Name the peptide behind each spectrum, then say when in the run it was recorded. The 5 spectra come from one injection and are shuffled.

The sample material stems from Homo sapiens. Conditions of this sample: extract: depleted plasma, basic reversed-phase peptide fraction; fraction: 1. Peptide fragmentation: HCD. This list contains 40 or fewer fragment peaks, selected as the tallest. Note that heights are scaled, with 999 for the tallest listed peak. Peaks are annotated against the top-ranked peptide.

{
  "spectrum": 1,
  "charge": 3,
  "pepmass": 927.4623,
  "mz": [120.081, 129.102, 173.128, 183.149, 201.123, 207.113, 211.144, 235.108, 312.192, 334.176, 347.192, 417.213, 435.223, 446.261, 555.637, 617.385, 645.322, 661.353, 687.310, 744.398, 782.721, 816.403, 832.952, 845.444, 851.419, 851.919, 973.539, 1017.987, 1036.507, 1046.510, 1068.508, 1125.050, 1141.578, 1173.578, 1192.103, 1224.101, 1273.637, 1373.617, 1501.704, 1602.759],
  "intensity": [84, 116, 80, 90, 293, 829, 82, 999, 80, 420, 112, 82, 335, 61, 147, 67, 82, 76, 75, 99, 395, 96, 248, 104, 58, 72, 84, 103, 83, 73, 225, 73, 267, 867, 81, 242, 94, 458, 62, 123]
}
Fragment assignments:
347.192  y3
446.261  y4
661.353  y6
1046.510  y9
1373.617  y12
687.310  y12++
1501.704  y13
1602.759  y14
851.419  y15++
1017.987  y18++
1068.508  y19++
1125.050  y20++
1173.578  y21++
1224.101  y22++
816.403  y22+++
1273.637  y23++
235.108  b2
334.176  b3
435.223  b4
129.102  y1-H2O
1036.507  y19-CH4SO++
1141.578  y21-CH4SO++
1192.103  y22-CH4SO++
417.213  b4-H2O
744.398  b14-NH3++
207.113  a2
173.128  int(VT-CO)
183.149  int(PL-CO)
201.123  int(VT)
211.144  int(PL)
312.192  int(TPL)
120.081  imm(F)
851.919  y15++ 13C
Top candidate: SFVTPLTSM(ox)VVTKPDDQEQSQVAEK
Confidence: 0.99
Alternative assignments: -
Retention time: 84.0 min

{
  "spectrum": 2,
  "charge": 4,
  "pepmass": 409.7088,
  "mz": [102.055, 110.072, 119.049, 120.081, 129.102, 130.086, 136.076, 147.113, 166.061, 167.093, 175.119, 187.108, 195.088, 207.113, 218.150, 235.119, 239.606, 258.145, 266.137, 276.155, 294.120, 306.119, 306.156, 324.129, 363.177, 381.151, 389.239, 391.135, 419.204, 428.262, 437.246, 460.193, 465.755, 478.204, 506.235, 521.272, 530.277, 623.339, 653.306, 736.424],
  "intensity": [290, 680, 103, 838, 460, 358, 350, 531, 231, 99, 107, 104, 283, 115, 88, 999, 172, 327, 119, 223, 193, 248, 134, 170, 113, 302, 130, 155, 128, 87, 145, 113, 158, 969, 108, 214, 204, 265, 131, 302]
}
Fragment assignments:
147.113  y1
276.155  y2
389.239  y3
623.339  y5
736.424  y6
437.246  y7++
465.755  y8++
530.277  y9++
235.119  b2
306.156  b3
363.177  b4
478.204  b5
239.606  b5++
129.102  y1-H2O
130.086  y1-NH3
258.145  y2-H2O
521.272  y9-H2O++
460.193  b5-H2O
167.093  int(GH-CO)
195.088  int(GH)
306.119  int(EGH-H2O)
324.129  int(EGH)
381.151  int(HAGD)
102.055  imm(E)
110.072  imm(H)
120.081  imm(F)
Top candidate: PHAGDVEGHLSFLEK
Confidence: 0.99
Alternative assignments: -
Retention time: 71.2 min

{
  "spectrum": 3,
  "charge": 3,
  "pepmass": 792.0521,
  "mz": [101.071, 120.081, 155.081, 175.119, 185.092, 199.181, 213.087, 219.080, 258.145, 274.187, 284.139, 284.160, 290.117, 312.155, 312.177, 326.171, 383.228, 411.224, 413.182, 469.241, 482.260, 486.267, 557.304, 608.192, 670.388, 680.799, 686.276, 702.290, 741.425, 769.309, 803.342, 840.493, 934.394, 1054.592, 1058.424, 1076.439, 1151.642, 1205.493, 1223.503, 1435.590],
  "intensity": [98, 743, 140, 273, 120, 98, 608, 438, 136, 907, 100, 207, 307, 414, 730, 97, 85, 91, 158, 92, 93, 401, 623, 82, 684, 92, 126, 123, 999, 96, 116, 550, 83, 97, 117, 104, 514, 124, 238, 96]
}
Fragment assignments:
175.119  y1
274.187  y2
486.267  y4
557.304  y5
670.388  y6
741.425  y7
840.493  y8
1054.592  y10
1151.642  y11
219.080  b2
290.117  b3
702.290  b6
803.342  b7
1076.439  b10
1223.503  b11
1435.590  b13
469.241  y4-NH3
155.081  b2-CH4SO
1058.424  b10-H2O
1205.493  b11-H2O
185.092  int(PD-CO)
213.087  int(PD)
284.139  int(PW)
312.155  int(PDV)
411.224  int(PDVV)
413.182  int(PWE)
482.260  int(PDVVA)
686.276  int(PWETGD)
120.081  imm(F)
Top candidate: M(ox)AAPWETGDTFPDVVAIAPDVR
Confidence: 0.99
Alternative assignments: -
Retention time: 97.3 min

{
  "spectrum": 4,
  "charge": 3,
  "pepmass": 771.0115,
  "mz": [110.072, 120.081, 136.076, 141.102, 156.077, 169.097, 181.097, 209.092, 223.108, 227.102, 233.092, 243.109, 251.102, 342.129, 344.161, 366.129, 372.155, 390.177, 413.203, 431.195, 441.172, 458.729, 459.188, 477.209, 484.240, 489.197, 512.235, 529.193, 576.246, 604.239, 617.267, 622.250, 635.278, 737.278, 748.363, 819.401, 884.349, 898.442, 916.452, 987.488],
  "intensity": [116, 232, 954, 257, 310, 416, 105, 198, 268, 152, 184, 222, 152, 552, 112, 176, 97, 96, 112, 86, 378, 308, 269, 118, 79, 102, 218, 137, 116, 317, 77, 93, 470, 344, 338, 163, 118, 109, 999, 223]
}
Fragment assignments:
156.077  y1
243.109  y2
390.177  y3
477.209  y4
635.278  y6
748.363  y7
819.401  y8
916.452  y9
458.729  y9++
987.488  y10
209.092  b2
372.155  b3
459.188  b4
622.250  b5
737.278  b6
884.349  b7
617.267  y6-H2O
898.442  y9-H2O
441.172  b4-H2O
604.239  b5-H2O
181.097  a2
344.161  a3
431.195  a4
141.102  int(AP-CO)
169.097  int(AP)
223.108  int(YS-CO)
227.102  int(PE)
233.092  int(YS-H2O)
251.102  int(YS)
342.129  int(PED)
366.129  int(SYD)
489.197  int(DFPE)
512.235  int(PEDVA)
529.193  int(YSYD)
110.072  imm(H)
120.081  imm(F)
136.076  imm(Y)
Top candidate: (pyro)-QPYSYDFPEDVAPALGTSFSH
Confidence: 0.99
Alternative assignments: -
Retention time: 98.0 min

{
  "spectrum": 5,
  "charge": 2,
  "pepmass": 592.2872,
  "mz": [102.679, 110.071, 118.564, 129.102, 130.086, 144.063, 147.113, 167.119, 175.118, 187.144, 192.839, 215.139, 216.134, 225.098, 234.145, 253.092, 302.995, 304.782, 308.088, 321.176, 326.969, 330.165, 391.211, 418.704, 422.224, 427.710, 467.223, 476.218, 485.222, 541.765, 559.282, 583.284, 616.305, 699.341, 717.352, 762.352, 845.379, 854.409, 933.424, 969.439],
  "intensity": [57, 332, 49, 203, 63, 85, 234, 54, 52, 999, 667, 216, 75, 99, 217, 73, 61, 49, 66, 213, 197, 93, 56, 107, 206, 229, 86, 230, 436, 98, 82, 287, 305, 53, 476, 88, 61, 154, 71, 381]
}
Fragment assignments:
147.113  y1
234.145  y2
321.176  y3
422.224  y4
559.282  y5
616.305  y6
717.352  y7
854.409  y8
427.710  y8++
969.439  y9
485.222  y9++
541.765  y10++
215.139  b2
330.165  b3
467.223  b4
762.352  b7
129.102  y1-H2O
130.086  y1-NH3
216.134  y2-H2O
699.341  y7-H2O
418.704  y8-H2O++
476.218  y9-H2O++
187.144  a2
583.284  precursor-H2O++
225.098  int(DH-CO)
253.092  int(DH)
110.071  imm(H)
Top candidate: TLDHTGHTSSK
Confidence: 0.99
Alternative assignments: -
Retention time: 7.1 min